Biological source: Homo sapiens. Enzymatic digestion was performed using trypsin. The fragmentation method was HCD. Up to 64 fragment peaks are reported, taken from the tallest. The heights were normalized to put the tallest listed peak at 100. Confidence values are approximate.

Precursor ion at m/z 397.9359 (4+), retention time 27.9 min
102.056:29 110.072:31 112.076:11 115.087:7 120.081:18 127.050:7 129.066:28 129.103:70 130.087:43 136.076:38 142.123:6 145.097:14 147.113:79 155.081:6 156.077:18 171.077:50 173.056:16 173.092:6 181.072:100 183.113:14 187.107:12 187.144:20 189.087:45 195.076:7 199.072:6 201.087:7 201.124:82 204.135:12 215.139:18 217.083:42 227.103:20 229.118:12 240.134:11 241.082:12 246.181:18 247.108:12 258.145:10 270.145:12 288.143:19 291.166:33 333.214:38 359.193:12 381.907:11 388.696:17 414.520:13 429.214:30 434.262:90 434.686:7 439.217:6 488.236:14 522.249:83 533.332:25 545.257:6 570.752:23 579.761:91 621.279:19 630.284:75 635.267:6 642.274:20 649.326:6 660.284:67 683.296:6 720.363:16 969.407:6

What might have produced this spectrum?
TDLTN(deam)GEHARSDSGK
Chance of being right: 99%

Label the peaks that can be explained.
m/z 102.056: imm E
m/z 110.072: imm H
m/z 129.103: y1-H2O
m/z 130.087: y1-NH3
m/z 147.113: y1
m/z 187.107: y2-NH3
m/z 189.087: a2
m/z 199.072: b2-H2O
m/z 204.135: y2
m/z 217.083: b2
m/z 291.166: y3
m/z 429.214: y8^2
m/z 522.249: y10^2
m/z 570.752: y11-H2O^2
m/z 579.761: y11^2
m/z 621.279: y12-H2O^2
m/z 630.284: y12^2
m/z 649.326: y6
m/z 720.363: y7

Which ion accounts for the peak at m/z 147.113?
m/z 147.113 is y1: the last residue (K), charge 1+.

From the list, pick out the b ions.
b2.